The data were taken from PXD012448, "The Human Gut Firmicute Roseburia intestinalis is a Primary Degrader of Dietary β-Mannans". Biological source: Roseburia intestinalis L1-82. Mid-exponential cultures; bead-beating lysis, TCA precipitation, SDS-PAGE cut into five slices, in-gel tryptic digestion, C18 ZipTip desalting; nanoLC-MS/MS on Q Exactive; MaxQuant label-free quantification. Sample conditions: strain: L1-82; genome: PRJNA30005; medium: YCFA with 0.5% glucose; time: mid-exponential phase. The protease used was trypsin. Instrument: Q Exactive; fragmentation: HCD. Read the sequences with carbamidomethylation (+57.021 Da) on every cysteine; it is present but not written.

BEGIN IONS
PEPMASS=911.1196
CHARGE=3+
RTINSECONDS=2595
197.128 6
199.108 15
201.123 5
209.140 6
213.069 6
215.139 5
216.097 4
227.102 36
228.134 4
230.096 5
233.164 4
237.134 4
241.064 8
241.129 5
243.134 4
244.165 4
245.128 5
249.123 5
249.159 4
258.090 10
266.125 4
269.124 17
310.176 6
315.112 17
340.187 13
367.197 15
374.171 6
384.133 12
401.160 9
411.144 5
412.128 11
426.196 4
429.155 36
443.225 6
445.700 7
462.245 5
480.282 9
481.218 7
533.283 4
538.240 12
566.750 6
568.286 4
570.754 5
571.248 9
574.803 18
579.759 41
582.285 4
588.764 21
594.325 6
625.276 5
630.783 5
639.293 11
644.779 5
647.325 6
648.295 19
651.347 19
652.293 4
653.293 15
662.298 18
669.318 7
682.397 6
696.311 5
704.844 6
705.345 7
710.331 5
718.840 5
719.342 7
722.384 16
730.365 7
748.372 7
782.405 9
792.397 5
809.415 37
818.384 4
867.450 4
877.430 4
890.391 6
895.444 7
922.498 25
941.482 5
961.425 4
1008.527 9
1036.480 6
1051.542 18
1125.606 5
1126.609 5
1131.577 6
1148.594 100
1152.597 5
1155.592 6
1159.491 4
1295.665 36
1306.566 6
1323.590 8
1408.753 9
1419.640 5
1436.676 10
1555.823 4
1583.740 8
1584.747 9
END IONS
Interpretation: CPGNPVAGHANTFIFPEISAGNIGYK
Reliability: 99%
PTMs: only the fixed ones
Error: +5.3 ppm
Matched intensity: 75%
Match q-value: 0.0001
Species: Roseburia intestinalis
Neutral mass: 2730.337 Da
Residues the ladder does not order: C1-P2, P5-V6, G8-H9, Y25-K26
Fragment assignments: y(2) (310.18) | y(3) (367.20) | y(4) (480.28) | y(5) (594.33) | y(6) (651.35) | y(7) (722.38) | y(8) (809.42) | y(9) (922.50) | y(10) (1051.54) | y(11) (1148.59) | y(11)++ (574.80) | y(12) (1295.67) | y(13) (1408.75) | y(14) (1555.82) | b(2) (258.09) | b(3) (315.11) | b(4) (429.16) | b(6) (625.28) | b(7) (696.31) | b(9) (890.39) | b(9)++ (445.70) | b(10) (961.43) | b(10)++ (481.22) | b(11)++ (538.24) | b(12)++ (588.76) | b(13) (1323.59) | b(13)++ (662.30) | b(14) (1436.68) | b(14)++ (718.84) | b(15) (1583.74) | y(11)-NH3 (1131.58) | b(4)-H2O (411.14) | b(4)-NH3 (412.13) | b(12)-NH3 (1159.49) | b(12)-H2O++ (579.76) | b(13)-NH3 (1306.57) | b(13)-H2O++ (653.29) | b(14)-NH3 (1419.64) | b(14)-NH3++ (710.33) | a(2) (230.10) | a(4) (401.16) | internal PV (197.13) | internal PE-CO (199.11) | internal IS (201.12) | internal EI-CO (215.14) | internal NT (216.10) | internal PE (227.10) | internal NI (228.13) | internal EI (243.13) | internal FP (245.13) | internal TF (249.12) | internal AGH (266.13) | internal PGN (269.12) | internal PEI (340.19) | internal FPE (374.17) | internal PVAGH (462.25) | internal PVAGHA (533.28) | b(14)++ iso1 (719.34) | b(15) iso1 (1584.75)